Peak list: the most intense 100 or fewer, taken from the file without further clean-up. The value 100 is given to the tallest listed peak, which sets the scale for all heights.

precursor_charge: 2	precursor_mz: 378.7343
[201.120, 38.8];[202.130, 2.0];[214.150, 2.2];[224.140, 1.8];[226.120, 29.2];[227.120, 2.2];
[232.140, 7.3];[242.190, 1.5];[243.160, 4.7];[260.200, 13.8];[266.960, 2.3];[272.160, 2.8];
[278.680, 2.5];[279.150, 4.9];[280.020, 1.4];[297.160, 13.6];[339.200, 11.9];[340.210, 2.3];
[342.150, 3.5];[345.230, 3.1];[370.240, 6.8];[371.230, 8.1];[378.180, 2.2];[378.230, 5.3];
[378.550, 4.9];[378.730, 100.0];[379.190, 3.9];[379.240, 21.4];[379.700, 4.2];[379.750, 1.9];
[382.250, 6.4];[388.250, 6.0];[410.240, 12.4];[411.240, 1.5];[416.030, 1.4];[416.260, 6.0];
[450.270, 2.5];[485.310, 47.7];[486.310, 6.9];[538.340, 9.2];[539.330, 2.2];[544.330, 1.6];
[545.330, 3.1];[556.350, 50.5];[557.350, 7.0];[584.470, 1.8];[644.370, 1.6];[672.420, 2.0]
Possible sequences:
#1 SLAPQIK (90%)
Molecular formula: C34H61N9O10; Monoisotopic mass: 755.4541 Da; Bonds covered: 4 of 6; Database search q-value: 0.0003; From protein: Argininosuccinate synthase (Ass1, P09034); Protein positions: 134-140; Observed mass: 755.454 Da; Termini: one end was not made by the enzyme
Explained peaks: y5 (556.350), y4 (485.310), b2 (201.120), internal PQ (226.120), y2 (260.200), internal APQ (297.160), internal LAPQ (410.240), y3-NH3 (371.230), y5 iso1 (557.350), y4 iso1 (486.310), y3 (388.250), y4++ (243.160), b3 (272.160), y5++ (278.680), y5-NH3 (539.330), y2-H2O (242.190), internal LAPQ iso1 (411.240)

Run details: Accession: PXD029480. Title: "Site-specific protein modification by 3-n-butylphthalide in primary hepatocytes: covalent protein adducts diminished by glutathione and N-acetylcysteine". The sample was prepared from Rattus norvegicus. The digest was prepared with trypsin. The mass spectrometer was Q Exactive HF-X.